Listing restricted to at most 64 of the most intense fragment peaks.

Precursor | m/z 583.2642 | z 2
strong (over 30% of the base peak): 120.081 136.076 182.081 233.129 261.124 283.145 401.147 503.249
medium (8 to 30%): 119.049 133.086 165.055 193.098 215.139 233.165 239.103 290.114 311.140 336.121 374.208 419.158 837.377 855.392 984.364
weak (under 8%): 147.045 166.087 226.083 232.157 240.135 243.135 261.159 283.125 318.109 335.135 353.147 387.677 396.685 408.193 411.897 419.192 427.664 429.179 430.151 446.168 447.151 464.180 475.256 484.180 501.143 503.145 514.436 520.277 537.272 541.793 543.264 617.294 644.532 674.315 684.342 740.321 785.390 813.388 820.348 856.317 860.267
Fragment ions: 136.076 [imm Y]; 283.145 [a2]; 120.081 [imm F]; 261.124 [int(PY)]; 182.081 [y1]; 503.249 [int(PYLE)]; 233.129 [int(PY-CO)]; 837.377 [y7-H2O]; 239.103 [y2]; 374.208 [int(PYL)]; 311.140 [b2]; 855.392 [y7]; 215.139 [int(LE-CO)]; 336.121 [y3-NH3]; 464.180 [y4-H2O]; 740.321 [y6-H2O]; 335.135 [y3-H2O]; 813.388 [b6]; 243.135 [int(LE)]; 353.147 [y3]; 408.193 [b3]; 674.315 [int(PYLENG)]; 684.342 [b5]; 785.390 [a6]; 617.294 [int(PYLEN)]
First choice: YFPYLENGY (near certain, 99%)
Modified residues: none
Monoisotopic mass: 1164.5128 Da
Intensity explained: 66%
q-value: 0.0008
Precursor neutral mass: 1164.514 Da

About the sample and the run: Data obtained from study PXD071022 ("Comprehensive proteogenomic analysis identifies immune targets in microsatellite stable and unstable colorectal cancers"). This one is from Homo sapiens. Data were acquired on peptides that had not been treated with a protease. The instrument was Orbitrap Ascend.